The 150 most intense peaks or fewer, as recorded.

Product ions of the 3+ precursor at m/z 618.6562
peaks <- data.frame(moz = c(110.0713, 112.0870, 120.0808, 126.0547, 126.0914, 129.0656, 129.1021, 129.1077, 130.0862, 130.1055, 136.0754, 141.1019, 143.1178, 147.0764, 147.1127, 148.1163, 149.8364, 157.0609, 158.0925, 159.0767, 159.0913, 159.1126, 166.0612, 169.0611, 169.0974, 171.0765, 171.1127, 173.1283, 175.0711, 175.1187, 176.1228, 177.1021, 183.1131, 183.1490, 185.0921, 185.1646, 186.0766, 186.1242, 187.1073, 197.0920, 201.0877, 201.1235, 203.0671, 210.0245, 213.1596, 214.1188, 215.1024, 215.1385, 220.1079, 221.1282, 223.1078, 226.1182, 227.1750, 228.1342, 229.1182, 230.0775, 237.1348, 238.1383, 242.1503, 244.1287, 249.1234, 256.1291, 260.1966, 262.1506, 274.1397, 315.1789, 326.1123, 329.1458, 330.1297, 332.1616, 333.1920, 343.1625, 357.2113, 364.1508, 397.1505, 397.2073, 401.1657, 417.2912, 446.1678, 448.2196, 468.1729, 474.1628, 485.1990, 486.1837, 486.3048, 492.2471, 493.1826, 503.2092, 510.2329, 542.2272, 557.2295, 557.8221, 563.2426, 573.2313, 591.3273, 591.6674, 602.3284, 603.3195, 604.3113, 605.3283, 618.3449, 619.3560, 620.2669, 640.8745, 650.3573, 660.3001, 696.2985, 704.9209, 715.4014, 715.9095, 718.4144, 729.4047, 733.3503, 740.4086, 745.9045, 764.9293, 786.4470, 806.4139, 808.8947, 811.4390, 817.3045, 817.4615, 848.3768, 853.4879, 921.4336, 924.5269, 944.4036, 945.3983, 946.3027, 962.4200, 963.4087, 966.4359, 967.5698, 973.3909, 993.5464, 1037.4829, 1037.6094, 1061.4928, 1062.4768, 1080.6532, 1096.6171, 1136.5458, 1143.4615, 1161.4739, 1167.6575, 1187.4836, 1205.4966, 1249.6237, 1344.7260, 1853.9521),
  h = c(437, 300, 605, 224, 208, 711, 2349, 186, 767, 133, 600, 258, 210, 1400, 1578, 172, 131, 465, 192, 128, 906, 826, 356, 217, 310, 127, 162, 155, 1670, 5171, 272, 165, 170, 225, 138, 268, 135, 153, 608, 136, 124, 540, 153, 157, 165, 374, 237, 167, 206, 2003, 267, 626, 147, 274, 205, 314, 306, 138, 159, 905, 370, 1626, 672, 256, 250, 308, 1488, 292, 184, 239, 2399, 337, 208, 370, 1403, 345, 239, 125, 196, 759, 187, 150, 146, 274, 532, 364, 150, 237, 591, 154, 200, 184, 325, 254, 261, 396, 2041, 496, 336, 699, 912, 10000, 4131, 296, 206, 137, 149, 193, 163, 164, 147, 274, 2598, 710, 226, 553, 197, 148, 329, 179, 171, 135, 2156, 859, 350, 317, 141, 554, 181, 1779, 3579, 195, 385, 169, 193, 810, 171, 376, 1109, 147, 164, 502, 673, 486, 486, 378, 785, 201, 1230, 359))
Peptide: TFDKILVANRGEIAC[Trioxidation]R
Certainty: 0.90
Formula: C78H132N24O26S
Theoretical neutral mass: 1852.9465 Da
Mass error: +0.1 ppm
Backbone bonds with an ion: 12 of 15
Precursor neutral mass: 1852.947 Da
Residues the ladder does not order: T1-F2, N9-R10, G11-E12
Explained peaks:
y1	175.12
y2	326.11
y3	397.15
y4	510.23
y6	696.30
y8	966.44
y9	1037.48
y10	1136.55
y11	1249.62
y13^2+	745.90
b2	249.12
b3	364.15
b4	492.25
b5	605.33
b6	718.41
b12	1344.73
b13^2+	729.40
b14^2+	764.93
y1-17	158.09
a2	221.13
parent	1853.95
DKI internal	357.21
R-17 immonium	112.09
F immonium	120.08
y1 iso1	176.12

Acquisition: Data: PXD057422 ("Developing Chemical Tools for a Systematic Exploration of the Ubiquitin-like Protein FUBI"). The sample is from Homo sapiens. The sample: strain: HEK293T; material: cell lysate pulldown; extract: neutravidin affinity pulldown. The peptides result from digestion with trypsin. The instrument in this experiment was Orbitrap Exploris 480. Fragments with a clear isotope pattern were recalculated as singly charged ions.